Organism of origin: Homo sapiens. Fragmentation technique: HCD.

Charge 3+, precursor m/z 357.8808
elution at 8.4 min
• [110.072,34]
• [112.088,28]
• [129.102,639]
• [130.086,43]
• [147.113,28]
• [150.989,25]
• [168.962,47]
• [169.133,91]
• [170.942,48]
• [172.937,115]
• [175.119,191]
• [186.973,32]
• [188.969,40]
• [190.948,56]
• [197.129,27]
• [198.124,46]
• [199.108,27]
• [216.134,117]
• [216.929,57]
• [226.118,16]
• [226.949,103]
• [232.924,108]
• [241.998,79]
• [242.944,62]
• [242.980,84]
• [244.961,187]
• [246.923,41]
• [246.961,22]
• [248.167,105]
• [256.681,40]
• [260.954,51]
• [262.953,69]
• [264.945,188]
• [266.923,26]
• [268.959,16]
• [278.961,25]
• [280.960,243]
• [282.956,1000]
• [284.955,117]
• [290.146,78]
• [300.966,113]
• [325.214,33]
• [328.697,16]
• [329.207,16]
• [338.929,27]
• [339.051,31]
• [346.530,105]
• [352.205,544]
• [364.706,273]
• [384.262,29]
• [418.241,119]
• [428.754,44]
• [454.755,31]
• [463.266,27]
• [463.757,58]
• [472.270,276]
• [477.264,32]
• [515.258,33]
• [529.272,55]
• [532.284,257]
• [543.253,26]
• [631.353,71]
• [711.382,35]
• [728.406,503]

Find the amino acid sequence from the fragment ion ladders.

In neutral form, the 3+ precursor at m/z 357.8808 has a mass of 1070.621 Da.

y ions read from the C-terminal end; the starting point is water plus a proton (19.018):
y1 175.119: +156.101 = R
y2 290.146: +115.027 = D
y3 418.241: +128.095 = K
y4 532.284: +114.043 = N
y5 631.353: +99.069 = V
y6 728.406: +97.053 = P
Subtracting the last y ion from MH+: 343.22 = a gap, not read here

Combined: <343.22>PVNKDR. These steps give only the mass of each gap.

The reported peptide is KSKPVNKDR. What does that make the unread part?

- KSK: calculated 343.222, observed 343.22
Total: 1070.620 Da calculated, 1070.621 Da from the precursor.

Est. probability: 99%
Interpreted peaks: precursor-NH3³⁺ at 352.205; y(6) at 728.406; y(8)²⁺ at 472.270; y(6)²⁺ at 364.706; y(4) at 532.284; y(1) at 175.119; y(3) at 418.241; b(2) at 216.134; y(2) at 290.146; y(5) at 631.353; y(8)-NH3²⁺ at 463.757; b(2)-H2O at 198.124; y(7)²⁺ at 428.754; y(6)-NH3 at 711.382; y(4)-NH3 at 515.258; imm(R-NH3) at 112.088; b(2)-NH3 at 199.108; y(8)-H2O²⁺ at 463.266